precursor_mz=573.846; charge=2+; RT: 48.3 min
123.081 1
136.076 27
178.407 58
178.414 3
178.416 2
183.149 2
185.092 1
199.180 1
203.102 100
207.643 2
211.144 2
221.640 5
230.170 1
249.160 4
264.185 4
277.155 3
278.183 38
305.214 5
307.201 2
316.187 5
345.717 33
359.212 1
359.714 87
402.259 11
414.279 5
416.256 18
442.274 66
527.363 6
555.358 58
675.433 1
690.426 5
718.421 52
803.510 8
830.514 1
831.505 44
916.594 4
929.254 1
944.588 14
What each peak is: immonium Y (136.076); int(LP-CO) (183.149); y(2)-H2O (185.092); y(2) (203.102); int(LP) (211.144); int(IY-CO) (249.160); int(IY) (277.155); cleaved tag (305.214); y(3) (316.187); a(1) (414.279); b(4)++ (416.256); b(1) (442.274); a(2) (527.363); b(2) (555.358); a(3) (690.426); b(3) (718.421); a(4) (803.510); b(4) (831.505); a(5) (916.594); b(5) (944.588)
Peptide candidates: {"[TMTpro]-HIYLLPS": "high, 95%"}
Residues the ladder does not order: P6-S7

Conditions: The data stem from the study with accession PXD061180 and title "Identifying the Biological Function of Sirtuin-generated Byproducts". In terms of species, the sample is from Homo sapiens. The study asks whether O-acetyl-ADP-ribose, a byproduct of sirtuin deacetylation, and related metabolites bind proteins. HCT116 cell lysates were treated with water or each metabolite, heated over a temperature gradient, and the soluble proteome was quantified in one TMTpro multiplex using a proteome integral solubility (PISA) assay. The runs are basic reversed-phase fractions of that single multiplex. Recorded for this sample: strain: HCT116; material: cell lysate; extract: soluble fraction after 48-58 °C heat gradient; multiplexed treatments: water control, O-acetyl-ADP-ribose, ADP-ribose, nicotinamide, NAD, AMP (1 mM each). Digestion was done with trypsin. The mass spectrometer used was Orbitrap Fusion Lumos, with HCD as the fragmentation method.